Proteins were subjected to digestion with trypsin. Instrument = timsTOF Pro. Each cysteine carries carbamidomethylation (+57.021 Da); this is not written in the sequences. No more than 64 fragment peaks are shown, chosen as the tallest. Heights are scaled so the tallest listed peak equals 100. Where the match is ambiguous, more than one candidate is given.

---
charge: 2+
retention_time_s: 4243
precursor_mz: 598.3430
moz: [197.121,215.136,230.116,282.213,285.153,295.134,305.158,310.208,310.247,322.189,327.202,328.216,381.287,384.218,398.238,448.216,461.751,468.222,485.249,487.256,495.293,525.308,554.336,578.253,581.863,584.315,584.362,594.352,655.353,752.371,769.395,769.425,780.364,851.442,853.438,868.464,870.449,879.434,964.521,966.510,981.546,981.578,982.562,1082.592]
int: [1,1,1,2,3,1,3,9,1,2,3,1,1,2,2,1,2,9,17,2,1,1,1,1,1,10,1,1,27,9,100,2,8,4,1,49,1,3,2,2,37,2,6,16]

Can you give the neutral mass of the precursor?
Using (m/z − 1.00728) × 2, the mass is 1194.671 Da.

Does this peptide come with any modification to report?
No modification to report.

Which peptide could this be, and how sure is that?
#1 LTLVNAVYFR, 99%

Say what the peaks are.
215.136: b2 | 285.153: int VNA | 305.158: y2-17 | 310.208: b3-18 | 322.189: y2 | 327.202: int LVN | 398.238: int LVNA | 448.216: int NAVY | 468.222: y3-17 | 485.249: y3 | 584.315: y4 | 594.352: b6-18 | 655.353: y5 | 752.371: y6-17 | 769.395: y6 | 851.442: y7-17 | 868.464: y7 | 964.521: y8-17 | 981.546: y8 | 1082.592: y9

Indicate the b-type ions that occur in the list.
b2.

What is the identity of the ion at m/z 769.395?
Peak at m/z 769.395, assigned y6: the last 6 residues (NAVYFR), charge 1+.

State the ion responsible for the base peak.
m/z 769.395: y6, the last 6 residues (NAVYFR), charge 1+.